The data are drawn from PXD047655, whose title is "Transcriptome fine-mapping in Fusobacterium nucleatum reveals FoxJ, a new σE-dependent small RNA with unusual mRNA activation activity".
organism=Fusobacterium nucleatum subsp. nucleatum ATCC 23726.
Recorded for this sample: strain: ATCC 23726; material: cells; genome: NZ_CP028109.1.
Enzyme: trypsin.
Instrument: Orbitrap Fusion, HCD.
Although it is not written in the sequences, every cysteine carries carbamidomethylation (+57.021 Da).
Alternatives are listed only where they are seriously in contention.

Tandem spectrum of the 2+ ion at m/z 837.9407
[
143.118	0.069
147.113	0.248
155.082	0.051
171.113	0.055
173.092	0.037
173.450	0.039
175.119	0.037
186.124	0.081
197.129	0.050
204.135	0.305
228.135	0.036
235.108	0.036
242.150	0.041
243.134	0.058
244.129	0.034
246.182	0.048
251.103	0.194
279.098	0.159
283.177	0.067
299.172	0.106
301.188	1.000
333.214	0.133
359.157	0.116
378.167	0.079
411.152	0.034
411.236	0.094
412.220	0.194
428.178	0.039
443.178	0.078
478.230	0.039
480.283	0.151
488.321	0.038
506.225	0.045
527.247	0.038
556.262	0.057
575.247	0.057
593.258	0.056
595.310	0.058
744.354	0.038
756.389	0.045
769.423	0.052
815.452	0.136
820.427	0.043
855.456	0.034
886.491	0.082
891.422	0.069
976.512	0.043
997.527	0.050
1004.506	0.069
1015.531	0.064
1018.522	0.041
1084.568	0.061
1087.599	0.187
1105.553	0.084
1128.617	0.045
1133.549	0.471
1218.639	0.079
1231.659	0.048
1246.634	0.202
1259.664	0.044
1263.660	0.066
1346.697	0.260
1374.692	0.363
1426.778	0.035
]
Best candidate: DYVIDREIEIQPGK
ID confidence: 99%
PTMs: none
Calculated mass: 1673.8625 Da
Backbone bonds with an ion: 9 of 13
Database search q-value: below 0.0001
Species: Fusobacterium nucleatum
Observed mass: 1673.867 Da
Stretches of unproven order: D1-Y2, I4-E7
Fragment assignments:
[
143.118	0.069 (?)
147.113	0.248 (y1)
155.082	0.051 (internal PG)
171.113	0.055 (?)
173.092	0.037 (?)
173.450	0.039 (?)
175.119	0.037 (?)
186.124	0.081 (y2-H2O)
197.129	0.050 (?)
204.135	0.305 (y2)
228.135	0.036 (?)
235.108	0.036 (?)
242.150	0.041 (internal IQ)
243.134	0.058 (internal EI)
244.129	0.034 (?)
246.182	0.048 (?)
251.103	0.194 (a2)
279.098	0.159 (b2)
283.177	0.067 (y3-H2O)
299.172	0.106 (?)
301.188	1.000 (y3)
333.214	0.133 (?)
359.157	0.116 (?)
378.167	0.079 (b3)
411.152	0.034 (?)
411.236	0.094 (y4-H2O)
412.220	0.194 (y4-NH3)
428.178	0.039 (?)
443.178	0.078 (?)
478.230	0.039 (?)
480.283	0.151 (?)
488.321	0.038 (?)
506.225	0.045 (?)
527.247	0.038 (?)
556.262	0.057 (?)
575.247	0.057 (?)
593.258	0.056 (?)
595.310	0.058 (?)
744.354	0.038 (?)
756.389	0.045 (?)
769.423	0.052 (?)
815.452	0.136 (?)
820.427	0.043 (?)
855.456	0.034 (?)
886.491	0.082 (?)
891.422	0.069 (b7)
976.512	0.043 (a8)
997.527	0.050 (?)
1004.506	0.069 (b8)
1015.531	0.064 (?)
1018.522	0.041 (?)
1084.568	0.061 (?)
1087.599	0.187 (?)
1105.553	0.084 (a9)
1128.617	0.045 (?)
1133.549	0.471 (b9)
1218.639	0.079 (a10)
1231.659	0.048 (?)
1246.634	0.202 (b10)
1259.664	0.044 (?)
1263.660	0.066 (?)
1346.697	0.260 (a11)
1374.692	0.363 (b11)
1426.778	0.035 (?)
]